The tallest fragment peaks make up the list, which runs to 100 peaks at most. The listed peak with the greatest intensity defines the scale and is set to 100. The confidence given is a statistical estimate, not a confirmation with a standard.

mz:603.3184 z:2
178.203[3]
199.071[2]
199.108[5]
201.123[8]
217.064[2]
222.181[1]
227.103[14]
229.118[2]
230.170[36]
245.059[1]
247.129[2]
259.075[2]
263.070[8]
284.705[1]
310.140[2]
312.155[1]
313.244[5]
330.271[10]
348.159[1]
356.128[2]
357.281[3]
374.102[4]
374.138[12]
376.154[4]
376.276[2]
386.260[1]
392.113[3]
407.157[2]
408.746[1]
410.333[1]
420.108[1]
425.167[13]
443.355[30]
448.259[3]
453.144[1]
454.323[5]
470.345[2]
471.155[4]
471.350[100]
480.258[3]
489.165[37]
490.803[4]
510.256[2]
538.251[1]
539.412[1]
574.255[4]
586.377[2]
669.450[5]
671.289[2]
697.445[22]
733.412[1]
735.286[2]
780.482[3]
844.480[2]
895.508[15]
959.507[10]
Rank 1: K[TMT6plex]LPEM[Oxidation]DID - 30%
Measured neutral mass: 1204.622 Da
Fragment ions: 471.350 (b2), 489.165 (PEM[Oxidation]D internal), 230.170 (tag ion), 443.355 (a2), 697.445 (b4), 895.508 (b6-CH4SO), 227.103 (PE internal), 374.138 (PEM[Oxidation] internal), 959.507 (b6), 330.271 (a1), 263.070 (M[Oxidation]D internal), 669.450 (a4), 454.323 (b2-NH3), 199.108 (PE-CO internal), 374.102 (EM[Oxidation]D-H2O internal), 376.154 (M[Oxidation]DI internal), 780.482 (b5-CH4SO), 480.258 (b6++), 392.113 (EM[Oxidation]D internal), 247.129 (y2), 735.286 (y6), 356.128 (PEM[Oxidation]-H2O internal), 229.118 (y2-H2O), 671.289 (y6-CH4SO), 844.480 (b5)

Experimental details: Taxon: Mus musculus. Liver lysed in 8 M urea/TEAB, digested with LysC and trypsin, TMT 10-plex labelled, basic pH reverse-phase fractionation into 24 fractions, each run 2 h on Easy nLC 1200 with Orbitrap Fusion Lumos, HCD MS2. Sample conditions: run type: fraction series; material: liver; genotype: Hlcs floxed; time: 24 h fasted; tmt mix: eGFP-injected control and iCre-injected Hlcs liver knockout; fraction: 6. Enzymatic digestion was performed using trypsin. Tandem mass spectra were obtained on Orbitrap Fusion Lumos by means of HCD fragmentation.